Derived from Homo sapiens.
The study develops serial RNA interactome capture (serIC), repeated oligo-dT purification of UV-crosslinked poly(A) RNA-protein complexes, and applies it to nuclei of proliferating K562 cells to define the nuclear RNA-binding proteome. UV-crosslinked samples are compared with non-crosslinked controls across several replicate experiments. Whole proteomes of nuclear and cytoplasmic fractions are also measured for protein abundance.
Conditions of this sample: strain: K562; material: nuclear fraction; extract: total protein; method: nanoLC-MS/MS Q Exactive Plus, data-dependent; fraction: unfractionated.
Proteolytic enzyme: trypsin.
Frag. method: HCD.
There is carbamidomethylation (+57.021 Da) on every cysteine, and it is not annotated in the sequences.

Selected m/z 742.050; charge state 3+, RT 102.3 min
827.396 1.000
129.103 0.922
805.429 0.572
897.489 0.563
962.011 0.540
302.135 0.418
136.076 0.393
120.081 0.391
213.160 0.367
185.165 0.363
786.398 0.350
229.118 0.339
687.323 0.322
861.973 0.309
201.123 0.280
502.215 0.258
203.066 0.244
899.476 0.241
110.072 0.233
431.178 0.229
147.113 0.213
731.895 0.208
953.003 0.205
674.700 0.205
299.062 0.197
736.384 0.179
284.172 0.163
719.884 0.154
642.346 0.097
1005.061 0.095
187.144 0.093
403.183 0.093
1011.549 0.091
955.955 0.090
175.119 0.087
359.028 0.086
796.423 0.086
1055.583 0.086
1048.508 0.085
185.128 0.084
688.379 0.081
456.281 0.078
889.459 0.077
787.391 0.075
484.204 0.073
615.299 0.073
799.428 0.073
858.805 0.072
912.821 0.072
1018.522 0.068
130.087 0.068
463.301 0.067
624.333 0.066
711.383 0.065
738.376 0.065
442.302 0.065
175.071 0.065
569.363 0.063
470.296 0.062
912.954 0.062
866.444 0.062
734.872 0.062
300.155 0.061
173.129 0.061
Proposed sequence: SDVEAIFSKYGKIVGCSVHK (secure)
Chemical formula: C99H158N26O30S
Protein match: Heterogeneous nuclear ribonucleoproteins C1/C2 (HNRNPC, P07910)
Position in protein: 31-50
Neutral mass: 2223.128 Da
Residues whose order the peaks leave open: S1-D2, Y10-K12, G15-V18
Assigned peaks: [(110.07, "Imm-H"), (120.08, "Imm-F"), (129.10, "y1-18"), (130.09, "y1-17"), (136.08, "Imm-Y"), (147.11, "y1"), (175.07, "a2"), (185.13, "internal AI"), (185.17, "internal IV-28"), (201.12, "internal VE-28"), (203.07, "b2"), (213.16, "internal IV"), (229.12, "internal VE"), (284.17, "y2"), (300.16, "internal VEA"), (302.14, "b3"), (403.18, "a4"), (431.18, "b4"), (484.20, "b5-18"), (502.22, "b5"), (615.30, "b6"), (624.33, "y11(2+)"), (674.70, "y18(3+)"), (687.32, "y6"), (688.38, "y12(2+)"), (719.88, "b13(2+)"), (731.90, "y13(2+)"), (736.38, "prec-17(3+)"), (786.40, "y7"), (796.42, "y14-18(2+)"), (805.43, "y14(2+)"), (861.97, "y15(2+)"), (897.49, "y16(2+)"), (899.48, "y8"), (912.95, "b17-17(2+)"), (953.00, "y17-18(2+)"), (962.01, "y17(2+)"), (1011.55, "y18(2+)")]